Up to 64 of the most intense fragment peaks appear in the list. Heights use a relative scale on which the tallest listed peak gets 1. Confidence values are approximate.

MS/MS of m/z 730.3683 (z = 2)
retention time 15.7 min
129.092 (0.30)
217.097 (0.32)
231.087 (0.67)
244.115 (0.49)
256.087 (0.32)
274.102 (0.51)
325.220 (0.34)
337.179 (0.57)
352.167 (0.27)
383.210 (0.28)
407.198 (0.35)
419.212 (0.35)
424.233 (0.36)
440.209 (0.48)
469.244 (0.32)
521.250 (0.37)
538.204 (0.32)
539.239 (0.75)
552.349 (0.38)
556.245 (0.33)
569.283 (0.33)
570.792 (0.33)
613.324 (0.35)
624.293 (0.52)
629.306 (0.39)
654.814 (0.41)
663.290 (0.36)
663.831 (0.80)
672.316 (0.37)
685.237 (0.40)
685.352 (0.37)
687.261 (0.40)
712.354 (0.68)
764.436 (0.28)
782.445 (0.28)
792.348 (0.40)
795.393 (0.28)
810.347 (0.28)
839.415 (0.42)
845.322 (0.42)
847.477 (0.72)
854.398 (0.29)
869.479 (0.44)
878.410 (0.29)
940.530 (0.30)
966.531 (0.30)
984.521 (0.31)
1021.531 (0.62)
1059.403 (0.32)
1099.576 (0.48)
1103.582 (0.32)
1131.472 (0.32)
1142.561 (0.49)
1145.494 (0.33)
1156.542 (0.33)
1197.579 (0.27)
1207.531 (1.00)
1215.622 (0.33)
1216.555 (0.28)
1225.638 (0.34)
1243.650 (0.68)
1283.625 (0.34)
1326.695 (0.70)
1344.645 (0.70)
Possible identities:
  ADSSPVKAGVETTTP [0.99]
Chemical formula: C61H102N16O25
Monoisotopic mass: 1458.7202 Da
Precursor error: +1.3 ppm
Intensity explained: 36%
Measured neutral mass: 1458.722 Da
Fragment ions: 256.087: b3-H2O, 274.102: b3, 325.220: PVK internal, 407.198: b9^2+, 419.212: y4, 521.250: b11^2+, 539.239: b6-H2O, 552.349: PVKAGV internal, 613.324: b13-H2O^2+, 629.306: y6-H2O, 663.831: b14-H2O^2+, 685.352: b7, 795.393: b9-H2O, 984.521: y10-H2O, 1099.576: y11, 1142.561: b12, 1215.622: a13, 1225.638: b13-H2O, 1243.650: b13, 1326.695: b14-H2O, 1344.645: b14

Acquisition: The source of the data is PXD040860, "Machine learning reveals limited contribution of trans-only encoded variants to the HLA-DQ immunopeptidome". The sample was obtained from Homo sapiens. Recorded for this sample: run type: fraction series; strain: IHW09043; material: HLA-homozygous B lymphoblastoid cells; medium: RPMI with 15% fetal bovine serum and sodium pyruvate; extract: HLA-DQ-bound peptides (SPVL3 antibody affinity eluate); fraction: RP-HPLC fraction 16. Digestion protocol: none (no protease). For these measurements the instrument was TripleTOF 5600.